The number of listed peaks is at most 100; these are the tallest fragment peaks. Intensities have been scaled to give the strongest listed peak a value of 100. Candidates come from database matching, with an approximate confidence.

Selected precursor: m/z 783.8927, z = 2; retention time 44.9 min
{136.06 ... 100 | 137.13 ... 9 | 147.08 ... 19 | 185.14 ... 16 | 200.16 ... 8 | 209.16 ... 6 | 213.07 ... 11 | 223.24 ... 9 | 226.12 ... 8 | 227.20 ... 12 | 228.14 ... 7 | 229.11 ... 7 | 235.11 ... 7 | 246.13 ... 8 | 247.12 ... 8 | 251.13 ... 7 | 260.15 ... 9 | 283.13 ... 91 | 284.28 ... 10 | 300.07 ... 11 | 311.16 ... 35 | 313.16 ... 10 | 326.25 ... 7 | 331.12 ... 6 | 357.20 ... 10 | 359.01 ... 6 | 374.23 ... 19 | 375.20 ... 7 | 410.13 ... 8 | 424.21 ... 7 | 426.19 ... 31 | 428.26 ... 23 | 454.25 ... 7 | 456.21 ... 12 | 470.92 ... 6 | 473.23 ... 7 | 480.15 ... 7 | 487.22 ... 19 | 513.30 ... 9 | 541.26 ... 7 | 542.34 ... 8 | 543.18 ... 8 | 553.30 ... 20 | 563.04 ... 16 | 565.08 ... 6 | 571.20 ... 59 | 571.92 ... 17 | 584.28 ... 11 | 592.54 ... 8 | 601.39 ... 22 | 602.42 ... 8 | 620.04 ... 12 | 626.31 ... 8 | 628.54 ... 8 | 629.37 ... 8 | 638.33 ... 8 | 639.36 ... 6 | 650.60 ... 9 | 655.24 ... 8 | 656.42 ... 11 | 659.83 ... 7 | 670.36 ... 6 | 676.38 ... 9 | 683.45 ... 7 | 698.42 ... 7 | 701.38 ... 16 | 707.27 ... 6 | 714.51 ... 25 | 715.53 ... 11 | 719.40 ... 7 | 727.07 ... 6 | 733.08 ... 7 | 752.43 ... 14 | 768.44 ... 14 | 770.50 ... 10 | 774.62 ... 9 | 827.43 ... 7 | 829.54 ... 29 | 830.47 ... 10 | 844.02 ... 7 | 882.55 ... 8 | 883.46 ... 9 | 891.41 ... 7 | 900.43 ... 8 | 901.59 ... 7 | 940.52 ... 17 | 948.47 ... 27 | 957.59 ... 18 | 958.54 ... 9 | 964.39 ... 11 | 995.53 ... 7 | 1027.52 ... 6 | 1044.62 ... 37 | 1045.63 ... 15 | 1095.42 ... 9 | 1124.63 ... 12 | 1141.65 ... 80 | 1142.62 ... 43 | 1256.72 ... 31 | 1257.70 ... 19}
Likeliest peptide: YFDPSQDLNINLK
ID confidence: confident
Could also be: none
Chemical formula: C71H107N17O23
Precursor error: -1.1 ppm
Matched intensity: 49%
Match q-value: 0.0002
Source protein: Cell envelope-related transcriptional attenuator (Ccel_1717, B8I2S5)
Residues: 183-195
Species: Ruminiclostridium cellulolyticum
Residues the ladder does not order: Y1-F2
Fragment annotation:
m/z 147.08: y1
m/z 260.15: y2
m/z 283.13: a2
m/z 311.16: b2
m/z 357.20: y3-NH3
m/z 374.23: y3
m/z 375.20: y3 isotope
m/z 426.19: b3
m/z 487.22: y4
m/z 571.20: y10++
m/z 601.39: y5
m/z 602.42: y5 isotope
m/z 714.51: y6
m/z 715.53: y6 isotope
m/z 829.54: y7
m/z 830.47: y7 isotope
m/z 940.52: y8-NH3
m/z 948.47: b8-H2O
m/z 957.59: y8
m/z 958.54: y8 isotope
m/z 1027.52: y9-NH3
m/z 1044.62: y9
m/z 1045.63: y9 isotope
m/z 1124.63: y10-NH3
m/z 1141.65: y10
m/z 1142.62: y10 isotope
m/z 1256.72: y11
m/z 1257.70: y11 isotope

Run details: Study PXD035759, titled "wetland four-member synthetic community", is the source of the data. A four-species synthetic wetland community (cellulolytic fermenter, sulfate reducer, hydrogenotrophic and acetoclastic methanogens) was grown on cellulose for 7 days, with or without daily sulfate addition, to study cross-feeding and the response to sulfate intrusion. Sample details: organism: Ruminiclostridium cellulolyticum + Desulfovibrio vulgaris + Methanospirillum hungatei + Methanosaeta concilii; strain: H10 + Hildenborough + JF-1 + GP6; material: cells (quad-culture cell pellet); medium: modified VM medium with 10 g/L cellulose. Peptides were generated by digestion with trypsin. Mass spectrometer: LTQ Orbitrap Elite. Fragmentation method: HCD. Expect fragment mass errors of up to 0.5 m/z.